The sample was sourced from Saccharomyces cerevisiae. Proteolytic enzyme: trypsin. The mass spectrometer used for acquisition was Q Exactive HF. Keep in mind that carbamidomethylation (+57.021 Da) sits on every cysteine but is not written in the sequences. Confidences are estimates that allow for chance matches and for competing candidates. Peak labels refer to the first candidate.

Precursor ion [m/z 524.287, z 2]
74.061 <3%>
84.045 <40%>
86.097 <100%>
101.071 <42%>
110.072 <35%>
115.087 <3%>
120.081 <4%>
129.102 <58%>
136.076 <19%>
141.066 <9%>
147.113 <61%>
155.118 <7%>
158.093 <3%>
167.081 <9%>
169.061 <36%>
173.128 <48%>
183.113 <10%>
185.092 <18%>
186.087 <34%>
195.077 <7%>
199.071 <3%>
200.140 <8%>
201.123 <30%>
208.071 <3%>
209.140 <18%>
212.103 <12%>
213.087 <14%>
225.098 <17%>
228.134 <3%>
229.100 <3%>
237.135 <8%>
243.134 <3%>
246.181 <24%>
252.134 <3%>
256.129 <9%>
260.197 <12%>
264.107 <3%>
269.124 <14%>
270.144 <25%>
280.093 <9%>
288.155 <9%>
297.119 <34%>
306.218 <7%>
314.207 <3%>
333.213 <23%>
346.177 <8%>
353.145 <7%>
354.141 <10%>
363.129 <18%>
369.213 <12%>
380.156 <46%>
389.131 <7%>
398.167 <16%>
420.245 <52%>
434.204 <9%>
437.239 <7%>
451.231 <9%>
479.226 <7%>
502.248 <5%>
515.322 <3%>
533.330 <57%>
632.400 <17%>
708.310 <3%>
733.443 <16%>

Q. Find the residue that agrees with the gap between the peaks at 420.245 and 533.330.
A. The separation is 113.085, consistent with leucine or isoleucine (L/I) at residue mass 113.084.

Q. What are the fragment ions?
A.
y1 +K: 147.113
y2 +V: 246.181
y3 +S: 333.213
y4 +S: 420.245
y5 +I: 533.330
y6 +V: 632.400
y7 +T: 733.443
y1-H2O: 129.102
y5-H2O: 515.322
b2-H2O: 169.061
b3-H2O: 297.119
b4-H2O: 398.167
int ISS-H2O: 270.144
int ISS: 288.155
int TVI: 314.207
immonium T: 74.061
immonium E-H2O: 84.045
immonium L/I: 86.097
immonium Q: 101.071

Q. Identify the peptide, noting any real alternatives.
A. EGQTVISSVK
Confidence: firm, 99%
Lower-ranked matches: none in contention

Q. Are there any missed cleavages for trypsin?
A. No, none.

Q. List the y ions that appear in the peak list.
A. y1, y2, y3, y4, y5, y6 and y7.

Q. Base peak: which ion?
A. mz=86.097; ion=immonium L/I; description=the immonium ion of leucine or isoleucine